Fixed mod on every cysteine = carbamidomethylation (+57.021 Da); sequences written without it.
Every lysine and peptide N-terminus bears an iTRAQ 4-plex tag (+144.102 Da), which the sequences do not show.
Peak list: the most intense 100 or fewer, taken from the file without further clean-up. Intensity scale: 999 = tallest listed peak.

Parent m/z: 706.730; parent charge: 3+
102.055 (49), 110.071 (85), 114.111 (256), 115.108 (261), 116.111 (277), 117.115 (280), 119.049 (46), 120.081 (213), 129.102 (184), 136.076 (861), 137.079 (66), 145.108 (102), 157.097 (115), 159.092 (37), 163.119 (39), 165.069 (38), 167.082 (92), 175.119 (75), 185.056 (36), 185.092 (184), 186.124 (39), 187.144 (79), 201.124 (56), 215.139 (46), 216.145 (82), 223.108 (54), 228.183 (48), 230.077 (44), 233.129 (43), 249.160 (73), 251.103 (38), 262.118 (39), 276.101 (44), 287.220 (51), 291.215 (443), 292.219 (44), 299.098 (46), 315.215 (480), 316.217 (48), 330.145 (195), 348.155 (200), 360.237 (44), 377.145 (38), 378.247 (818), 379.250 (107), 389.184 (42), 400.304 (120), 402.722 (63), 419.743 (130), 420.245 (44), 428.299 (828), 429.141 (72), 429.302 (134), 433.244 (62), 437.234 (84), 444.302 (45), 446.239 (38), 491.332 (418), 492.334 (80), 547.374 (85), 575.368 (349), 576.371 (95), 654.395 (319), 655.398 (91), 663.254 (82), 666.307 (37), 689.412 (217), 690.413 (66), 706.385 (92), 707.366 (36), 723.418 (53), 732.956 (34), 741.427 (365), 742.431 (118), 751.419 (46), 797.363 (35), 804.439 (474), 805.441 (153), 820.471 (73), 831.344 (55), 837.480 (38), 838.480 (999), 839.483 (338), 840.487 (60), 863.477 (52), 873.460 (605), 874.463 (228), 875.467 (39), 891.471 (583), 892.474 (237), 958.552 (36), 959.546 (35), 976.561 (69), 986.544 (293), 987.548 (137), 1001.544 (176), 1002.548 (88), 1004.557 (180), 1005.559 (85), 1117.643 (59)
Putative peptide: AVIFNDSLLYPSYLSK 99%
Modified residues: only the fixed ones
Theoretical neutral mass: 2117.1652 Da
Share of listed intensity explained: 88%
Bond coverage: 15 of 15
Residues whose order the peaks leave open: none
Peak annotations: 291.22 y1, 378.25 y2, 491.33 y3, 654.40 y4, 741.43 y5, 838.48 y6, 419.74 y6²⁺, 1001.54 y7, 216.15 b1, 315.22 b2, 428.30 b3, 575.37 b4, 689.41 b5, 804.44 b6, 891.47 b7, 1004.56 b8, 1117.64 b9, 360.24 y2-H2O, 723.42 y5-H2O, 820.47 y6-H2O, 873.46 b7-H2O, 986.54 b8-H2O, 287.22 a2, 400.30 a3, 547.37 a4, 863.48 a7, 976.56 a8, 157.10 internal-PS-CO, 167.08 internal-PS-H2O, 185.09 internal-PS, 201.12 internal-SL, 223.11 internal-SY-CO, 230.08 internal-ND, 251.10 internal-SY, 262.12 internal-FN, 330.15 internal-YPS-H2O, 348.16 internal-YPS, 377.15 internal-FND, 120.08 imm. F, 136.08 imm. Y, 145.11 intact tag, 114.11 reporter ion, 115.11 reporter ion, 116.11 reporter ion, 117.12 reporter ion, 137.08 imm. Y M+1, 292.22 y1 M+1, 316.22 b2 M+1, 379.25 y2 M+1, 420.25 y6²⁺ M+1, 429.30 b3 M+1, 492.33 y3 M+1, 576.37 b4 M+1, 655.40 y4 M+1, 690.41 b5 M+1, 742.43 y5 M+1, 805.44 b6 M+1, 839.48 y6 M+1, 840.49 y6 M+2, 874.46 b7-H2O M+1, 875.47 b7-H2O M+2, 892.47 b7 M+1, 987.55 b8-H2O M+1, 1002.55 y7 M+1, 1005.56 b8 M+1

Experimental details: Organism of origin: Mus musculus. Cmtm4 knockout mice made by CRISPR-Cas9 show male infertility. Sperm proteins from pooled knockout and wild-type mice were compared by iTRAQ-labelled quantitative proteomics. Sample details: material: sperm; itraq mix: Cmtm4 knockout and wild type. Enzyme used for proteolysis: trypsin. Acquisition instrument: Q Exactive.